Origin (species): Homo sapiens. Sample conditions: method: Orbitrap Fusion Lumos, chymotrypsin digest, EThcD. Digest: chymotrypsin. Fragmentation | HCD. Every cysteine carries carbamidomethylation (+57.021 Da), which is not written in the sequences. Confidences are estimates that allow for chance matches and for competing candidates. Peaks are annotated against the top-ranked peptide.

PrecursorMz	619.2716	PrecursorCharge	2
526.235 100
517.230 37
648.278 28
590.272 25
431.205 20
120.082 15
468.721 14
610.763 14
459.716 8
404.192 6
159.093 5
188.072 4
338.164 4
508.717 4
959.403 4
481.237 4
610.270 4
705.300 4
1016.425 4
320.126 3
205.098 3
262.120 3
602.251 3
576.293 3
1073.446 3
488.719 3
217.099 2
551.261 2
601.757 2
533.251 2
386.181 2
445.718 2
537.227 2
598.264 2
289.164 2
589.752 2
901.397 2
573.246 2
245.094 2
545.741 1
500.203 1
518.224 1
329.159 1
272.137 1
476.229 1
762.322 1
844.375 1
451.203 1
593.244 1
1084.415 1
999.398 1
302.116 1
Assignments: y1+ (205.098), y2+ (320.126), y3+ (476.229), y4+ (590.272), y5+ (705.300), y6++ (431.205), y7++ (488.719), y8++ (545.741), b2+ (262.120), b4+ (533.251), b5+ (648.278), b6+ (762.322), b7++ (459.716), b8++ (517.230), y2-H2O+ (302.116), y4-NH3+ (573.246), y6-NH3+ (844.375), y7-NH3+ (959.403), y8-NH3+ (1073.446), y8-NH3++ (537.227), b2-NH3+ (245.094), b7-NH3+ (901.397), b7-NH3++ (451.203), b8-NH3+ (1016.425), b8-NH3++ (508.717), precursor-H2O++ (610.270), precursor-NH3++ (610.763), int DR (272.137), int NDR (386.181), F immonium (120.082), W immonium (159.093)
What it could be:
1. FNDRDNRDW | near certain
Modified residues: none
Formula: C52H72N18O18
Calculated mass: 1236.5272 Da
Explained intensity: 56%
Bond coverage: 8 of 8
Source protein: Uromodulin (UMOD, P07911)
Position in protein: 369-377
Specificity: one end was not made by the enzyme